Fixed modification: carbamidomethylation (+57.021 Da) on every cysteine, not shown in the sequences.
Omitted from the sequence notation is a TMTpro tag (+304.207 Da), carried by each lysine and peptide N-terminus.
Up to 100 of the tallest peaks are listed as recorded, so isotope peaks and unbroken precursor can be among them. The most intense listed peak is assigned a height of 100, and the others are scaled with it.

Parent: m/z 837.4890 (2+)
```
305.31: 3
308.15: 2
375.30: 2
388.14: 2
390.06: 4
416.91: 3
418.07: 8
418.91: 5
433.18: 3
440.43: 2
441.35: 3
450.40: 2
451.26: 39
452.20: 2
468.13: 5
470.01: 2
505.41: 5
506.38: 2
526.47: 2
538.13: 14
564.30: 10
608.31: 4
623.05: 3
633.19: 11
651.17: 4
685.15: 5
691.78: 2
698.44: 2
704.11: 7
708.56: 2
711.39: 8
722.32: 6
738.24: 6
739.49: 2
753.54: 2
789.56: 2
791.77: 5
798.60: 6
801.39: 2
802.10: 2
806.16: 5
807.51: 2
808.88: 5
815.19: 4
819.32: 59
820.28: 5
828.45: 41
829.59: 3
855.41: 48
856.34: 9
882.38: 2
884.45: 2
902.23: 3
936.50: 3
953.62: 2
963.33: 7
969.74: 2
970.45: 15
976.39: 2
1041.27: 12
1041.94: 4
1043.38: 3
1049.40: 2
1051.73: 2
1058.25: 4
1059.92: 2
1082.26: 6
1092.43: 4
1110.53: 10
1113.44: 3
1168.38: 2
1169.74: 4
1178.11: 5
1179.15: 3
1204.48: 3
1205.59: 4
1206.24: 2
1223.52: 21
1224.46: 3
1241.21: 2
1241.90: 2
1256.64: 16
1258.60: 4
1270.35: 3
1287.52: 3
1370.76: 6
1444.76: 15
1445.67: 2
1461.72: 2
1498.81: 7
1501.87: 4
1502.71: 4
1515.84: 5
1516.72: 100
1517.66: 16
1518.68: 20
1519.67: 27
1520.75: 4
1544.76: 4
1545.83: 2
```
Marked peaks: 451.26: y1 | 564.30: y2 | 711.39: y3 | 855.41: y5 | 970.45: y6 | 1041.27: y7 | 1256.64: y9 | 418.07: b1 | 505.41: b2 | 633.19: b3 | 819.32: b5 | 963.33: b7 | 1110.53: b8 | 1223.52: b9 | 433.18: y1-H2O | 801.39: b5-H2O | 1092.43: b8-H2O | 1205.59: b9-H2O | 390.06: a1 | 828.45: p-H2O(2+) | 452.20: y1+i | 506.38: b2+i | 820.28: b5+i | 856.34: y5+i | 1224.46: b9+i
Candidate sequences:
* LSQADGSFLK (99%)
Mods: only the fixed ones
Elemental formula: C63[13C]14H126N14[15N]4O22
Calculated mass: 1672.9645 Da
Explained intensity: 46%
Bonds covered: 8 of 9
Protein match: Utrophin (UTRN, P46939)
Taxon: Homo sapiens

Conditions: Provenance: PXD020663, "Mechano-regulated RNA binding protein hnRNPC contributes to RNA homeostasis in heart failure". The sample comes from Homo sapiens. Enzymatic digestion was performed using trypsin. Spectra were recorded on Orbitrap Fusion Lumos using CID fragmentation. Low-resolution MS/MS; allow 0.5 m/z on fragment masses.